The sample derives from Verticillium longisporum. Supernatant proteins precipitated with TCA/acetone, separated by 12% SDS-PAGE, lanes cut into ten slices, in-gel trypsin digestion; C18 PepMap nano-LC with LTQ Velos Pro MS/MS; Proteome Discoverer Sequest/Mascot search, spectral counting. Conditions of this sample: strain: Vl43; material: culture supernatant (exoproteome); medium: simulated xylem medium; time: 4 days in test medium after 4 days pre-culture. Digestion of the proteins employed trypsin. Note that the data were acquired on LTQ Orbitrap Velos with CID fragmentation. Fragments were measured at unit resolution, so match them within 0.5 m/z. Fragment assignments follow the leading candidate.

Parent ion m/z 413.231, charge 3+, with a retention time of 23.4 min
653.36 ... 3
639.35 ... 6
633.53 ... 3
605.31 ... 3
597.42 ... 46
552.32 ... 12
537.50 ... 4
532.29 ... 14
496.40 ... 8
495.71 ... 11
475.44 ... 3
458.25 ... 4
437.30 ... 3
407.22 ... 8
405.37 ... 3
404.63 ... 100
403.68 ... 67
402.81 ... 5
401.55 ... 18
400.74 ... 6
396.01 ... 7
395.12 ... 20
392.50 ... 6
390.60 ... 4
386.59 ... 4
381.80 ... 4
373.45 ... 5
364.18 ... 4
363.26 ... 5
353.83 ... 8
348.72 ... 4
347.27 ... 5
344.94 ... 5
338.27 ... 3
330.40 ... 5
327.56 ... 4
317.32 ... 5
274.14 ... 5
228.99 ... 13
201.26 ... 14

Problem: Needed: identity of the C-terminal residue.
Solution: Lysine, written K.

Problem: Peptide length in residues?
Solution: The peptide is 11 residues long.

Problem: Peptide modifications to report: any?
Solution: No, none.

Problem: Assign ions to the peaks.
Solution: 347.27 is y3 +SLK; 532.29 is y5 +GQ; 317.32 is y6 2+ +T; 605.31 is b5; 353.83 is b6 2+ +T; 495.71 is y9-H2O 2+; 407.22 is parent-H2O 3+

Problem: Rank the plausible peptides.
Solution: TKVEFTGQSLK
Confidence: secure, 99%
Competing matches: nothing close